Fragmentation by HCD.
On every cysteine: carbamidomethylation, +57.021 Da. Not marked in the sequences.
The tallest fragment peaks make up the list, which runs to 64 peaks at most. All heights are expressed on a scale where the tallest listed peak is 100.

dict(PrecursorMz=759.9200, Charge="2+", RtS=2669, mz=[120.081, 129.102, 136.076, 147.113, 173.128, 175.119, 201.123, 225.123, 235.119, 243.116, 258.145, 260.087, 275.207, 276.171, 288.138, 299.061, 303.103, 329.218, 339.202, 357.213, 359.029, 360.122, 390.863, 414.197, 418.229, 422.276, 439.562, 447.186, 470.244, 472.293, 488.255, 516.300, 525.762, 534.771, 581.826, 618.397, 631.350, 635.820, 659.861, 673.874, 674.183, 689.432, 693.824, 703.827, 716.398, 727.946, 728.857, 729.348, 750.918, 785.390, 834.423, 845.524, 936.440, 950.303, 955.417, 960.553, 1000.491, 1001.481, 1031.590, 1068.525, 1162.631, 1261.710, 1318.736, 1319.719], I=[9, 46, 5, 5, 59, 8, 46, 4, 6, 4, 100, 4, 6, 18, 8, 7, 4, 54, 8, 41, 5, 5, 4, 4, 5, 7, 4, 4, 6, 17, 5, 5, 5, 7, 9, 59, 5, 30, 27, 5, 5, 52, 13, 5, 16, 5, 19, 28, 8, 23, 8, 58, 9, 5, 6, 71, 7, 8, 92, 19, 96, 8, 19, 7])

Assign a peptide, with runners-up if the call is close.
SLGVMADGVAPVFKK
Assignment confidence: 0.99

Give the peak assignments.
| m/z | ion |
|---|---|
| 147.11 | y1 |
| 275.21 | y2 |
| 422.28 | y3 |
| 618.40 | y5 |
| 689.43 | y6 |
| 845.52 | y8 |
| 960.55 | y9 |
| 1031.59 | y10 |
| 516.30 | y10 2+ |
| 1162.63 | y11 |
| 581.83 | y11 2+ |
| 1261.71 | y12 |
| 631.35 | y12 2+ |
| 1318.74 | y13 |
| 659.86 | y13 2+ |
| 716.40 | y14 2+ |
| 201.12 | b2 |
| 258.15 | b3 |
| 357.21 | b4 |
| 488.26 | b5 |
| 129.10 | y1-H2O |
| 339.20 | b4-H2O |
| 470.24 | b5-H2O |
| 173.13 | a2 |
| 329.22 | a4 |
| 750.92 | precursor-H2O 2+ |
| 276.17 | internal FK |
| 288.14 | internal GVM |
| 472.29 | internal PVFK |
| 120.08 | imm. F |